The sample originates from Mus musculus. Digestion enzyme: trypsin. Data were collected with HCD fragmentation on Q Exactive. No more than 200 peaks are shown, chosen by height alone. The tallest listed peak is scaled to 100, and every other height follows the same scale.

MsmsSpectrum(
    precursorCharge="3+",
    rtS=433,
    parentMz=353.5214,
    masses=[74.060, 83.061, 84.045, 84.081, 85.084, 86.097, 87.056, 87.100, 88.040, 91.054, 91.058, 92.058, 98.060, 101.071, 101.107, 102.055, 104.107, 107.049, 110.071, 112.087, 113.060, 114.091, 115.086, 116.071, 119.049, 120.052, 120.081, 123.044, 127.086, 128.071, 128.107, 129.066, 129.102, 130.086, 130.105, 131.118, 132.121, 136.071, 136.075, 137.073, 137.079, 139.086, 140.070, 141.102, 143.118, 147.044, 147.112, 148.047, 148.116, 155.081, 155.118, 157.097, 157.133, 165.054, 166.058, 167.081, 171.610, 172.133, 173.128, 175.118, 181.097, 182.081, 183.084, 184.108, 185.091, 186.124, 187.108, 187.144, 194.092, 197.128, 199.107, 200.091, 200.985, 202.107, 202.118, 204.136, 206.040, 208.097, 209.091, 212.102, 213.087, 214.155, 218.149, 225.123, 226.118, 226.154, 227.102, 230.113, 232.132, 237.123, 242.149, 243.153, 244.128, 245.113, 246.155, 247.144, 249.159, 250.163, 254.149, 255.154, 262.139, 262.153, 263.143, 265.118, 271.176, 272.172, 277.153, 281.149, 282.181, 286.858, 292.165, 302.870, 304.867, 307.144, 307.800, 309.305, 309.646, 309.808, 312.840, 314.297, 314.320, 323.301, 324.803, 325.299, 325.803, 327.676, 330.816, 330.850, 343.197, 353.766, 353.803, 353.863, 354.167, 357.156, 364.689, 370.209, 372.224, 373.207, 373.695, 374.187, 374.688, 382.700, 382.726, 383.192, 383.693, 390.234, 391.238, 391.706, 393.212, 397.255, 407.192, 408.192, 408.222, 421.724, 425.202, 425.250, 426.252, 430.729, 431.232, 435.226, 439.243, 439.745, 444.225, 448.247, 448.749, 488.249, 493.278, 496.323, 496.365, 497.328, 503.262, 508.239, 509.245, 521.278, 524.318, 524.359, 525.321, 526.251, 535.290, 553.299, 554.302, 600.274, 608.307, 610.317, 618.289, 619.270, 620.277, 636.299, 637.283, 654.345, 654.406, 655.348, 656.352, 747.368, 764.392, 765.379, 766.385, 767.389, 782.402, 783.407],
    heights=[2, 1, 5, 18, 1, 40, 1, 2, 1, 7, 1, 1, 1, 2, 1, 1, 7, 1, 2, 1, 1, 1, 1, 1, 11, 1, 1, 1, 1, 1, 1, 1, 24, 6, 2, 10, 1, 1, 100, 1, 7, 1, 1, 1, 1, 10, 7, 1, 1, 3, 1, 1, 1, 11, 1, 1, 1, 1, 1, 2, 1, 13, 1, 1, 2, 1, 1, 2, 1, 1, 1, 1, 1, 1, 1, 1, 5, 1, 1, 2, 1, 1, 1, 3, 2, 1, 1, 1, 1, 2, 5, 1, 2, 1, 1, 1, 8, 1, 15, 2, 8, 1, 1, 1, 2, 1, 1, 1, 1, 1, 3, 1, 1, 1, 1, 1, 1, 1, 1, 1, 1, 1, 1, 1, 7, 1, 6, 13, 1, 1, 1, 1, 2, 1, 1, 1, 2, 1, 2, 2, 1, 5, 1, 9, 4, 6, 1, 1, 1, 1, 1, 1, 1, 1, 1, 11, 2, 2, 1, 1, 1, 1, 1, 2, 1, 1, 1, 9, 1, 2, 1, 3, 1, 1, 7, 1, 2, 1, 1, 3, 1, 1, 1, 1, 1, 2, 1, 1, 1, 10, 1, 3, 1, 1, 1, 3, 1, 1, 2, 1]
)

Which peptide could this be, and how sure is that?
YLQTYKDK [99%]

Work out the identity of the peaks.
y1++ = 74.06, Q-NH3 immonium = 84.05, K-NH3 immonium = 84.08, K-NH3 immonium isotope = 85.08, L/I immonium = 86.10, L/I immonium isotope = 87.10, D immonium = 88.04, Q immonium = 101.07, K immonium = 101.11, y1-H2O+ = 129.10, y1-NH3+ = 130.09, y1-H2O+ isotope = 130.11, Y immonium = 136.08, Y immonium isotope = 137.08, y1+ = 147.11, y1+ isotope = 148.12, y3-NH3++ = 187.11, internal QT-CO = 202.12, internal QT-H2O = 212.10, internal LQ-CO = 214.16, internal QT = 230.11, internal TY-CO = 237.12, internal LQ = 242.15, internal LQ isotope = 243.15, y2-H2O+ = 244.13, y2-NH3+ = 245.11, a2+ = 249.16, a2+ isotope = 250.16, y2+ = 262.14, y2+ isotope = 263.14, internal TY = 265.12, b2+ = 277.15, internal YK = 292.17, y5++ = 327.68, internal LQT = 343.20, y3-H2O+ = 372.22, y3-NH3+ = 373.21, y6-H2O++ = 382.70, y6-NH3++ = 383.19, y6-NH3++ isotope = 383.69, y3+ = 390.23, y3+ isotope = 391.24, y6++ = 391.71, internal TYK = 393.21, internal YKD = 407.19, y7-H2O++ = 439.24, y7-H2O++ isotope = 439.75, y7++ = 448.25, y7++ isotope = 448.75, b4-H2O+ = 488.25, internal TYKD = 508.24, internal TYKD isotope = 509.25, y4-H2O+ = 535.29, y4+ = 553.30, y4+ isotope = 554.30, y5+ = 654.35, y5+ isotope = 655.35, y5+ 2nd isotope = 656.35, y6-H2O+ = 764.39, y6-NH3+ = 765.38, y6-NH3+ isotope = 766.39, y6-NH3+ 2nd isotope = 767.39, y6+ = 782.40, y6+ isotope = 783.41

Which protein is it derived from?
Sarcalumenin (Srl, Q7TQ48), residues 349 to 356.

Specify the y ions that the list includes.
y1, y2, y3, y4, y5, y6 and y7.

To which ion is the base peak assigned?
It is Y immonium at m/z 136.075: the immonium ion of tyrosine.

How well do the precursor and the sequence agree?
Since the calculated m/z is 353.5221, the error works out to -1.9 ppm.